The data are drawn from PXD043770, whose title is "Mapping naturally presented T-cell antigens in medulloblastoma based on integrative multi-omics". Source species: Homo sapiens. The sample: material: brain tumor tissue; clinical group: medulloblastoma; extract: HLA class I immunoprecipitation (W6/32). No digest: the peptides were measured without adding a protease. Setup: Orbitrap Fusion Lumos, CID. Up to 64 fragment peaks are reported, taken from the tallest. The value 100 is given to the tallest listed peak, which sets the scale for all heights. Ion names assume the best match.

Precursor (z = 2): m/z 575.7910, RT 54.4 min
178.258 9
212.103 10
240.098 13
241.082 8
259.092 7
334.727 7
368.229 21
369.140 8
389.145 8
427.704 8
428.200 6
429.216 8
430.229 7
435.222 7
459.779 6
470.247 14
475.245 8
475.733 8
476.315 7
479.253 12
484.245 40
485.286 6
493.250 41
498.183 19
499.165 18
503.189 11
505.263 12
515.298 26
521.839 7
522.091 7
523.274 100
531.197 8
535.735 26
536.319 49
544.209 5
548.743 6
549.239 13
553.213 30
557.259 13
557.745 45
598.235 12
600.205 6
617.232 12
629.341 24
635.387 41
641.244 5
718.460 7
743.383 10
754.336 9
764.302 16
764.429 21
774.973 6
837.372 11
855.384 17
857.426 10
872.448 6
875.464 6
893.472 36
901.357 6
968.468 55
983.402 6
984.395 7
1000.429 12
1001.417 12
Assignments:
- 536.32: y4
- 635.39: y5 +V
- 764.43: y6 +E
- 893.47: y7 +E
- 493.25: b8^2
- 875.46: y7-H2O
- 240.10: b2-H2O
- 241.08: b2-NH3
- 369.14: b3-H2O
- 498.18: b4-H2O
- 499.17: b4-NH3
- 598.24: b5-NH3
- 754.34: b6-NH3
- 855.38: b7-NH3
- 427.70: b7-H2O^2
- 428.20: b7-NH3^2
- 968.47: b8-NH3
- 484.25: b8-H2O^2
Top candidate: QEEEVRTLF, probability 99%
Mods: none; Chemical formula: C50H79N13O18; Theoretical neutral mass: 1149.5666 Da; Matched intensity: 40%; Protein match: RNA-binding protein with multiple splicing (RBPMS, Q93062)
Probably mixed in: EYNNNFHVL (2+, m/z 575.27): y3 368.23, y4 515.30, y5 629.34, y6 743.38, y7 857.43